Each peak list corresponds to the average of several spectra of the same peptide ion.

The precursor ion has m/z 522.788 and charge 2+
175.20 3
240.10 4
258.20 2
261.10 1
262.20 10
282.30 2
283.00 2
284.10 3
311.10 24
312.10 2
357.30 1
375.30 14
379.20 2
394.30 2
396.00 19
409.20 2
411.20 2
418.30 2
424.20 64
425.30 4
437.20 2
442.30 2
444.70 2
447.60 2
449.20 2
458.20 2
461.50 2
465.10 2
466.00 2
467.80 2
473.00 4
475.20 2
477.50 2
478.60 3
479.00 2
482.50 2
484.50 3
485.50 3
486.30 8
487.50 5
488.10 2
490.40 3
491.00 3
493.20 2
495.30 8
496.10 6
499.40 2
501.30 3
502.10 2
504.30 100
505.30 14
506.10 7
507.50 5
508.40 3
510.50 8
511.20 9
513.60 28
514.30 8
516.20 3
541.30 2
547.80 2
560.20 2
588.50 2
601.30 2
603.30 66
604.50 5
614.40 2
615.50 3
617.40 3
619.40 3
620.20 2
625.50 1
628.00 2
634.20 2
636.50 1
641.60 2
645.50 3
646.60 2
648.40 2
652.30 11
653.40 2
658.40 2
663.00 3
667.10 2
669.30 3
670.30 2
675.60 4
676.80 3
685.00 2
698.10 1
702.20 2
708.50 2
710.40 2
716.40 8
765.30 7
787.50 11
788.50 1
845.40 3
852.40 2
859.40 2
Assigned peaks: 175.20 y1 | 262.20 y2 | 375.30 y3 | 504.30 y4 | 603.30 y5 | 716.40 y6 | 787.50 y7 | 442.30 b4 | 541.30 b5 | 486.30 y4-H2O | 240.10 b2-H2O | 311.10 b3-H2O | 424.20 b4-H2O | 652.30 b6-H2O | 852.40 b8-H2O | 513.60 p-H2O^2+ | 505.30 y4 13C | 788.50 y7 13C
Leading candidate: EQALVELSR [very strong]
Mods: none; Elemental formula: C44H77N13O16; Explained intensity: 61%; Backbone bonds with an ion: 7 of 8; Protein match: Cell differentiation protein rcd1 (rcd1, Q92368); Residues: 28-36

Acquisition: The analysed material came from Schizosaccharomyces pombe. How were the ions fragmented? By CID. Low-resolution MS/MS; allow 0.5 m/z on fragment masses.